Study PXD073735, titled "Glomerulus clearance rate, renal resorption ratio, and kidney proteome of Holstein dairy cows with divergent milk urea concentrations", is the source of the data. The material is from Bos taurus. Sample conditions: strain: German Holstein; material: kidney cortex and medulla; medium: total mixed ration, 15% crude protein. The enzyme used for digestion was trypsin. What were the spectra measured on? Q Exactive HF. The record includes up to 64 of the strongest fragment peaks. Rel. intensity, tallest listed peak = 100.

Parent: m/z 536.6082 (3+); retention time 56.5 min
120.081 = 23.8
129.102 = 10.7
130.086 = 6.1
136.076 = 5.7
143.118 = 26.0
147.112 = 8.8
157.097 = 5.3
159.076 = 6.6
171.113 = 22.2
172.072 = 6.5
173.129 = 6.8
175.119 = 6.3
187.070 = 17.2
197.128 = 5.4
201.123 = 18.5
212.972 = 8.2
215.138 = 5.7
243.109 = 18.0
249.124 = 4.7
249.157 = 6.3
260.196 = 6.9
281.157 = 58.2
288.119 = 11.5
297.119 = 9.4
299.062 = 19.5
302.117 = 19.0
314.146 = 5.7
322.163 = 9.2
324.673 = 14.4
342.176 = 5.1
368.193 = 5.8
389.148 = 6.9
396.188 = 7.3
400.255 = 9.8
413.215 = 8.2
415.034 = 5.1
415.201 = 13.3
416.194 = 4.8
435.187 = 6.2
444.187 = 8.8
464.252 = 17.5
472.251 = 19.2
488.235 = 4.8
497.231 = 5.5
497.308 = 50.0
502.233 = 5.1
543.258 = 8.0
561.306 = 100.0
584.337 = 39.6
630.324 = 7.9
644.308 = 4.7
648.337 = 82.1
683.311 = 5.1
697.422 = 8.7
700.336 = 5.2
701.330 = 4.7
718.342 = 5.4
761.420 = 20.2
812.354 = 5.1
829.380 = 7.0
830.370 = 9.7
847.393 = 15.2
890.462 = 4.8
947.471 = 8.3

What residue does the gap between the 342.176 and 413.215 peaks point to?
The residue matching the gap of 71.039 is alanine (A), residue mass 71.037.

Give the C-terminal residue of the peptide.
K (lysine).

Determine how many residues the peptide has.
16 residues long.

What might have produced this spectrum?
VANGAFTGEISPGM[Oxidation]IK (confidence 0.99)

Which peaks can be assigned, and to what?
120.081 is immonium F, 129.102 is y1-H2O, 130.086 is y1-NH3, 143.118 is a2, 147.112 is y1, 159.076 is internal TG, 171.113 is b2, 172.072 is internal NG, 173.129 is internal IS-CO, 187.070 is internal GE, 201.123 is internal IS, 243.109 is internal ANG, 249.124 is internal FT, 249.157 is y5-CH4SO^2, 260.196 is y2, 281.157 is y5^2, 288.119 is internal TGE, 302.117 is internal PGM[Oxidation], 314.146 is internal ANGA, 324.673 is y6^2, 342.176 is b4, 389.148 is internal SPGM[Oxidation], 396.188 is b5-NH3, 400.255 is y4-CH4SO, 413.215 is b5, 415.201 is internal PGM[Oxidation]I, 435.187 is internal FTGE, 464.252 is y4, 497.308 is y5-CH4SO, 543.258 is b6-NH3, 561.306 is y5, 584.337 is y6-CH4SO, 630.324 is y6-H2O, 644.308 is b7-NH3, 648.337 is y6, 697.422 is y7-CH4SO, 700.336 is b8-H2O, 701.330 is b8-NH3, 761.420 is y7, 829.380 is b9-H2O, 830.370 is b9-NH3, 847.393 is b9, 890.462 is y8

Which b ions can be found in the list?
b2, b4, b5 and b9.

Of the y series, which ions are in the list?
y1, y2, y4, y5, y6, y7 and y8.